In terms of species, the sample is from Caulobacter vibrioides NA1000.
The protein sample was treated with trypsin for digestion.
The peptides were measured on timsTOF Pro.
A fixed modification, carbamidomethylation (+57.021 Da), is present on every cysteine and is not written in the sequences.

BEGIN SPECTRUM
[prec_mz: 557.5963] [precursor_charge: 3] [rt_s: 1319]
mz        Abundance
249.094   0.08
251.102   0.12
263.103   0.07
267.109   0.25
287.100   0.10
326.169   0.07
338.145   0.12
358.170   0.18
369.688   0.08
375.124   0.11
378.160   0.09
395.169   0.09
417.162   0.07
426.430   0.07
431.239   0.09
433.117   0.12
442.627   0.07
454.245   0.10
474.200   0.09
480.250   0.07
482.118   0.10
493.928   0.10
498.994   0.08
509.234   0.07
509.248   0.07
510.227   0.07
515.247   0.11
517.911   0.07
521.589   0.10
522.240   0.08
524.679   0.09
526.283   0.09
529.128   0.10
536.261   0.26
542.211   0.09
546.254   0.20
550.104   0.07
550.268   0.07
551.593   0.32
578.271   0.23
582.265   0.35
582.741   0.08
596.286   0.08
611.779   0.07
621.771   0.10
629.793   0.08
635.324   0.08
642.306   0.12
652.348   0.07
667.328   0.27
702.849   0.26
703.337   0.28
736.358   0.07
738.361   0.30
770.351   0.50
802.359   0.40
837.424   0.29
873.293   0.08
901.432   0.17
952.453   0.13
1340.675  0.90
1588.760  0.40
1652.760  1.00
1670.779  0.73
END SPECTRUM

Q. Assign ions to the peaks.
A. y4 at 431.239; y5 at 578.271; y6^2 at 358.170; y7 at 802.359; y8 at 901.432; y10^2 at 582.265; y12^2 at 667.328; y13^2 at 702.849; b2 at 267.109; b3 at 338.145; b4 at 395.169; b7 at 770.351; y6-CH4SO^2 at 326.169; y7-CH4SO at 738.361; y10-CH4SO^2 at 550.268; y11-H2O^2 at 629.793; y12-CH4SO^2 at 635.324; y13-CH4SO at 1340.675; b2-H2O at 249.094; b11-H2O^2 at 611.779; p-CH4SO^3 at 536.261; p-H2O^3 at 551.593; p at 1670.779

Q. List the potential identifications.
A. EHAGLFDVSHM[+15.9949]GQAR
Confidence: 99%

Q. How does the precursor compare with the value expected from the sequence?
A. Error in ppm: +2.4 (calculated m/z 557.5950).

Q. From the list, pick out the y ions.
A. y4, y5, y6, y7, y8, y10, y12 and y13.

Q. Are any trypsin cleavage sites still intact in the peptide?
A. No missed sites.

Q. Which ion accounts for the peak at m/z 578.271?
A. You are looking at y5 at m/z 578.271, which corresponds to the last 5 residues (MGQAR), charge 1+.